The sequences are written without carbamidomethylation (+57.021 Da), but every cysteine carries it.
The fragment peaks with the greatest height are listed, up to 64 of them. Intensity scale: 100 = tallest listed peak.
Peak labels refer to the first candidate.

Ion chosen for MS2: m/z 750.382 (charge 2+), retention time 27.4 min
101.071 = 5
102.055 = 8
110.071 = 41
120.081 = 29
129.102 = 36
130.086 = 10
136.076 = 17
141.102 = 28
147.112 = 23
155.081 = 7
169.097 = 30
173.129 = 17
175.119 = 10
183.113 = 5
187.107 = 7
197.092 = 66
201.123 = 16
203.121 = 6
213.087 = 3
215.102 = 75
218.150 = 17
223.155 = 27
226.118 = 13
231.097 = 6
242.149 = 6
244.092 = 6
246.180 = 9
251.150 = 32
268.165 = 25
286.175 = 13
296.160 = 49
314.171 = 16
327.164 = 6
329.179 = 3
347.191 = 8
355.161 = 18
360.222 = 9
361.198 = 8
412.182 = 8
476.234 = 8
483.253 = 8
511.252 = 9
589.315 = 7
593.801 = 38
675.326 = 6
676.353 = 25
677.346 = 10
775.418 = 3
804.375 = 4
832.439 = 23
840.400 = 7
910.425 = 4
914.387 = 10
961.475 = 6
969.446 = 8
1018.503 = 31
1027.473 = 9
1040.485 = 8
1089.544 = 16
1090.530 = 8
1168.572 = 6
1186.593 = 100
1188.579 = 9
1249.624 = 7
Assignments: 147.112 = y1, 218.150 = y2, 347.191 = y3, 476.234 = y4, 589.315 = y5, 676.353 = y6, 775.418 = y7, 832.439 = y8, 961.475 = y9, 1018.503 = y10, 1089.544 = y11, 1186.593 = y12, 593.801 = y12++, 215.102 = b2, 314.171 = b3, 129.102 = y1-H2O, 130.086 = y1-NH3, 201.123 = y2-NH3, 329.179 = y3-H2O, 1168.572 = y12-H2O, 197.092 = b2-H2O, 296.160 = b3-H2O, 187.107 = a2, 286.175 = a3, 141.102 = PA-CO internal, 169.097 = PA internal, 226.118 = PAG internal, 244.092 = GEG internal, 268.165 = VPA internal, 355.161 = PAGE internal, 412.182 = PAGEG internal, 511.252 = PAGEGV internal, 102.055 = imm. E
Likeliest peptide: [+42.0106]-ATVPAGEGVSLEEAK
Estimated probability: 99%
Chemical formula: C64H106N16O25
Calculated mass: 1498.7515 Da
Share of listed intensity explained: 69%
Bond coverage: 13 of 14
From protein: Amphiphysin (AMPH, P49418)
Species: Homo sapiens
Precursor neutral mass: 1498.749 Da
Order not shown by the fragments: A1-T2

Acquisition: The sample was obtained from Homo sapiens. Proteolytic enzyme: trypsin. Fragmented using HCD.